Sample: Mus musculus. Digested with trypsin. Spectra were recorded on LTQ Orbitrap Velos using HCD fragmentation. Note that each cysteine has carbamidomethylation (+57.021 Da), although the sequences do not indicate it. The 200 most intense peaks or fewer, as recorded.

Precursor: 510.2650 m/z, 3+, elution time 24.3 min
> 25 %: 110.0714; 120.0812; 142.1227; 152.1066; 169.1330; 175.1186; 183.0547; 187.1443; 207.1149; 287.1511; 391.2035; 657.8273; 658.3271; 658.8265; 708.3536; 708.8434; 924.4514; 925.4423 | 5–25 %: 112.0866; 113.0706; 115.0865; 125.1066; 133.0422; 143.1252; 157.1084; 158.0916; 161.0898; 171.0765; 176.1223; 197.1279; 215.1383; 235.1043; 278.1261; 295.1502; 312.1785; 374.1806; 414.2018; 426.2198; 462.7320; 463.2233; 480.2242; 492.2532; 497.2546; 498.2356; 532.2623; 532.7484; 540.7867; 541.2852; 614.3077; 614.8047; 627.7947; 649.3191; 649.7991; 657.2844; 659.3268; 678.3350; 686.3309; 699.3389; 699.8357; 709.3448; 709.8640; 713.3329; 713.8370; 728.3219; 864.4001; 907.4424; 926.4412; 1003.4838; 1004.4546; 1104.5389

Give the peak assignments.
175.1186 = y1 | 312.1785 = y2 | 426.2198 = y3 | 497.2546 = y4 | 657.2844 = y5 | 728.3219 = y6 | 414.2018 = y7++ | 924.4514 = y8 | 462.7320 = y8++ | 540.7867 = y9++ | 614.3077 = y10++ | 657.8273 = y11++ | 708.3536 = y12++ | 215.1383 = b2 | 157.1084 = y1-H2O | 158.0916 = y1-NH3 | 295.1502 = y2-NH3 | 480.2242 = y4-NH3 | 532.2623 = y9-NH3++ | 649.3191 = y11-NH3++ | 699.3389 = y12-H2O++ | 699.8357 = y12-NH3++ | 197.1279 = b2-H2O | 187.1443 = a2 | 492.2532 = int. TSFR | 110.0714 = imm(H) | 112.0866 = imm(R-NH3) | 120.0812 = imm(F) | 133.0422 = imm(C(cam)) | 176.1223 = y1 isotope | 541.2852 = y9++ isotope | 614.8047 = y10++ isotope | 658.3271 = y11++ isotope | 658.8265 = y11++ 2nd isotope | 659.3268 = y11++ 3rd isotope

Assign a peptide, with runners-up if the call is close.
#1 LTSFRPVACANHR | 0.99